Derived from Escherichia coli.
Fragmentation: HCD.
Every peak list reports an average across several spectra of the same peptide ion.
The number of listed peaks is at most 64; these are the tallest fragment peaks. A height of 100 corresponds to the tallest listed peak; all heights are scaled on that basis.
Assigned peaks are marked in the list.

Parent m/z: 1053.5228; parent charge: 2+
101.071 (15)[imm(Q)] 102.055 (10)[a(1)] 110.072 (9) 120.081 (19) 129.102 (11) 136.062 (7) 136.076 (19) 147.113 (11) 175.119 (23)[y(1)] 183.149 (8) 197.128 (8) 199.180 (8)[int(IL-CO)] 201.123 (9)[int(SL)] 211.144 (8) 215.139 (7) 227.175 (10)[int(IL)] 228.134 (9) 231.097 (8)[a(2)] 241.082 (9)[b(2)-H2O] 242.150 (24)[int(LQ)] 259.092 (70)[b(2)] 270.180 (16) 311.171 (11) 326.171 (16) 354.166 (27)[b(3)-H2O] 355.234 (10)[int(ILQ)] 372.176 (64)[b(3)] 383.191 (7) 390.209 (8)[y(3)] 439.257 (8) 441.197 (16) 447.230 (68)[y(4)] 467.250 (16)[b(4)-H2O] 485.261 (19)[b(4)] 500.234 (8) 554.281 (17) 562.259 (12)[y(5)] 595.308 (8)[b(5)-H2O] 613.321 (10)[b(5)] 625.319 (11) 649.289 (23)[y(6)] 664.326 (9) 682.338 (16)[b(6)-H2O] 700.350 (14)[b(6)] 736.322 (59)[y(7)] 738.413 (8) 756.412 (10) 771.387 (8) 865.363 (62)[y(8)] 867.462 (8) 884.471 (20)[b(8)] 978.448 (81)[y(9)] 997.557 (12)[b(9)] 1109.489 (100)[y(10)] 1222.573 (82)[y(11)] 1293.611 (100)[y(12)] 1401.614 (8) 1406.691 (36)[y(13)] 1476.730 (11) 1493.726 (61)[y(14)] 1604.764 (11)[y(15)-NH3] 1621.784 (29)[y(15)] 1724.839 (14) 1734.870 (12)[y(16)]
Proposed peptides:
#1 EEILQSLALMLESSDGSQR, probability 99%
Molecular formula: C87H148N24O34S
Theoretical neutral mass: 2105.0310 Da
Matched intensity: 79%
Backbone bonds with an ion: 16 of 18
Protein: Nucleoid occlusion factor SlmA (slmA, P0C093)
Residues: 13-31
Taxon: Escherichia coli